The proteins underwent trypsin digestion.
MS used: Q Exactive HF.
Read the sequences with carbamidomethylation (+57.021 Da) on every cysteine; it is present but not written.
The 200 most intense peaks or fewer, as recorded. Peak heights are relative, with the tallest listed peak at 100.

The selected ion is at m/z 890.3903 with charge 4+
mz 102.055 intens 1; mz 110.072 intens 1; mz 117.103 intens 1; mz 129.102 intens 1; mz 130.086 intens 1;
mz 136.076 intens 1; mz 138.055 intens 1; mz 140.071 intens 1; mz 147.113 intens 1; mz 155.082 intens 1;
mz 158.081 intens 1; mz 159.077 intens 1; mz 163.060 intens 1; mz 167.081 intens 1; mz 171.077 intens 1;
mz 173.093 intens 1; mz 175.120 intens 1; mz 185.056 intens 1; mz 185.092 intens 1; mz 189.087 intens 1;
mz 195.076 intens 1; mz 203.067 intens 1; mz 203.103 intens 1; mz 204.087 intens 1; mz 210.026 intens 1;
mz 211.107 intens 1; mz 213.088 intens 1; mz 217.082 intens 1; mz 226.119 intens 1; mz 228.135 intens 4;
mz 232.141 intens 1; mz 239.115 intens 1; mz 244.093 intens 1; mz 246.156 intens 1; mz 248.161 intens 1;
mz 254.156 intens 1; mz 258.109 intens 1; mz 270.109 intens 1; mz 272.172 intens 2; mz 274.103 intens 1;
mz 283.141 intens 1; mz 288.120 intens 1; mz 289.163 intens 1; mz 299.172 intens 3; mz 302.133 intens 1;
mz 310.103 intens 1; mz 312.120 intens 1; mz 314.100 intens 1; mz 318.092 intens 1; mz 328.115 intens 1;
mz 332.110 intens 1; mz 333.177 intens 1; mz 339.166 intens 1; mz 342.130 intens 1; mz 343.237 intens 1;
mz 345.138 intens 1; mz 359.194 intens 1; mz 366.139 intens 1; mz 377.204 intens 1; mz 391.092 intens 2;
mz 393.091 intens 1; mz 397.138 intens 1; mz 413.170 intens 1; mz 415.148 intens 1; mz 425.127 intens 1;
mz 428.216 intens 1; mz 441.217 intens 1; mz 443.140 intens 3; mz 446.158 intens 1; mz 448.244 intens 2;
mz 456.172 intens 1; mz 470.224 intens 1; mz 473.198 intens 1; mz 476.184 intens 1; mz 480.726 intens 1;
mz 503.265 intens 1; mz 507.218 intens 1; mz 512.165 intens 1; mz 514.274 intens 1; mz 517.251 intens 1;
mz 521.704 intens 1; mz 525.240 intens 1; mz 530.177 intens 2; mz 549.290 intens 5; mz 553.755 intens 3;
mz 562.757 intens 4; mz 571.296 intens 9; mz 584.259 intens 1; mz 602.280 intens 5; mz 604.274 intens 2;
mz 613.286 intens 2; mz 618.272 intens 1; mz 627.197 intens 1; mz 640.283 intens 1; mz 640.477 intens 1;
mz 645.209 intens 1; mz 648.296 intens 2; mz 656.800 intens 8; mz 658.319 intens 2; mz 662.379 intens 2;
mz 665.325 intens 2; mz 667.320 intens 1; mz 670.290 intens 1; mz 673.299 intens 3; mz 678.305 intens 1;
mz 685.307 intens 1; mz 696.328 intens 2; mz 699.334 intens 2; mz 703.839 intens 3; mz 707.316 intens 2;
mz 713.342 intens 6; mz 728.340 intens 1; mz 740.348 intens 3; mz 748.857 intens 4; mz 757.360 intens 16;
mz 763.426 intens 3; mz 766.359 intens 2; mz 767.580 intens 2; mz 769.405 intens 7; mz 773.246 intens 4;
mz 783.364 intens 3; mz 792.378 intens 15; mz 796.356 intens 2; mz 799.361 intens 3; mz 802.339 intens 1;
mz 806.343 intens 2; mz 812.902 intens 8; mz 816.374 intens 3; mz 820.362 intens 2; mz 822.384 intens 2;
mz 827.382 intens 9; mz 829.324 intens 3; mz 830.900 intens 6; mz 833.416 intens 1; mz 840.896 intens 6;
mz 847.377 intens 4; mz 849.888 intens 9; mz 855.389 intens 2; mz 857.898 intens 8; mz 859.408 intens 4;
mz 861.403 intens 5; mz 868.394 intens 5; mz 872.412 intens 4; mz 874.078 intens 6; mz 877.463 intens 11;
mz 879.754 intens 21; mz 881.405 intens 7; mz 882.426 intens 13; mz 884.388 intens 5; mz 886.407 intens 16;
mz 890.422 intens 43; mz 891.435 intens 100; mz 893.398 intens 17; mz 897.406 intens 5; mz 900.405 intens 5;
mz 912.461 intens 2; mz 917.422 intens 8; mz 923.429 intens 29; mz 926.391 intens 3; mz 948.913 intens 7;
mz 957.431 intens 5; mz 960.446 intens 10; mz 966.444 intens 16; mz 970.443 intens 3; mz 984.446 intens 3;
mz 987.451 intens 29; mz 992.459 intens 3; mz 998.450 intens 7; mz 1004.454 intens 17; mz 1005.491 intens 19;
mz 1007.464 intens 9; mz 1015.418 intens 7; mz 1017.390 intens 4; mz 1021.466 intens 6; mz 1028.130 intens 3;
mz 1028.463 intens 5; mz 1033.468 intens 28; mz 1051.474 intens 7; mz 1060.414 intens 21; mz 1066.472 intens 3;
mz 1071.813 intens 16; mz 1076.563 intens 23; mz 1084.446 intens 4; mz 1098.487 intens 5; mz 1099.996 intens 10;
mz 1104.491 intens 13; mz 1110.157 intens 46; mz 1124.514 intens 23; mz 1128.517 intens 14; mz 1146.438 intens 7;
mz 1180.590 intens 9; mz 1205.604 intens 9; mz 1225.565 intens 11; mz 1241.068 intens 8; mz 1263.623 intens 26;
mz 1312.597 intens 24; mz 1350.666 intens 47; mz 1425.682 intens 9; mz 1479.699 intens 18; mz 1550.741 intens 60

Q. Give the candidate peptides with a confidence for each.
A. ETDDSNEMRPQGPSTQSDSALSTHTEGEGPQNR
Certainty: very strong

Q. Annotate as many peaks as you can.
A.
y31³⁺ 1110.157
y26³⁺ 923.429
y9 987.451
y29³⁺ 1033.468
y12 1312.597
y10 1124.514
y25³⁺ 879.754
b9-H2O 1060.414
y14-NH3 1479.699
y28³⁺ 1004.454
y17²⁺ 893.398
y30³⁺ 1071.813
y7 757.360
y8 886.407
y27³⁺ 966.444
y15²⁺ 792.378
y22²⁺ 1128.517
y11 1225.565
y21²⁺ 1099.996
y16²⁺ 849.888
y13 1425.682
y5 571.296
y24²⁺ 1241.068
y12²⁺ 656.800
y18-NH3²⁺ 948.913
y20²⁺ 1051.474
y16-H2O²⁺ 840.896
y13²⁺ 713.342
y17-H2O²⁺ 884.388
y8-H2O 868.394
y18²⁺ 957.431
y14²⁺ 748.857
b7-H2O 773.246
y10²⁺ 562.757
y10-H2O²⁺ 553.755
y9-NH3 970.443
y14-NH3²⁺ 740.348
y15-H2O²⁺ 783.364
b4-H2O 443.140
y11²⁺ 613.286
b5-H2O 530.177
y11-H2O²⁺ 604.274
y12-NH3²⁺ 648.296
b6-NH3 645.209
b3-H2O 328.115
y4 514.274
int(SALS) 359.194
int(PS) 185.092
a2 203.103
b2-H2O 213.088
int(PQ) 226.119
y1 175.120
int(PQG) 283.141
int(TEG) 288.120
int(TH) 239.115
int(TDD) 332.110
int(NE) 244.093
int(DDS) 318.092
y2 289.163
int(TDD-H2O) 314.100
int(DSA) 274.103
immonium H 110.072
int(TEG-H2O) 270.109
int(DS) 203.067
int(TD) 217.082
int(ST-H2O) 171.077
int(DS-H2O) 185.056
int(GP) 155.082
int(SA) 159.077
int(ST) 189.087
int(PS-H2O) 167.081
a1 102.055